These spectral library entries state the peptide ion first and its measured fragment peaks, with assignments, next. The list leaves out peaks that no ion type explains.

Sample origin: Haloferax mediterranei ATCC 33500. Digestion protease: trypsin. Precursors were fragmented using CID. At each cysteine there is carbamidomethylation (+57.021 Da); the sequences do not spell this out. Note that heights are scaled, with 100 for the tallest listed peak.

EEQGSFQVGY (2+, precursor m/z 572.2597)
(72.081) 100 (imm(V)), (84.044) 10 (imm(E-H2O)), (101.070) 15 (imm(Q)), (102.056) 8 (a1), (120.081) 31 (imm(F))
(136.075) 35 (imm(Y)), (182.081) 83 (y1), (239.102) 99 (y2), (241.078) 12 (b2-H2O), (338.175) 11 (y3)
(426.155) 13 (b4-H2O), (513.198) 21 (b5-H2O), (531.207) 24 (b5), (678.272) 9 (b6), (778.332) 8 (a7)
(806.326) 11 (b7), (888.366) 13 (b8-NH3), (905.389) 12 (b8)
Reliability: fairly high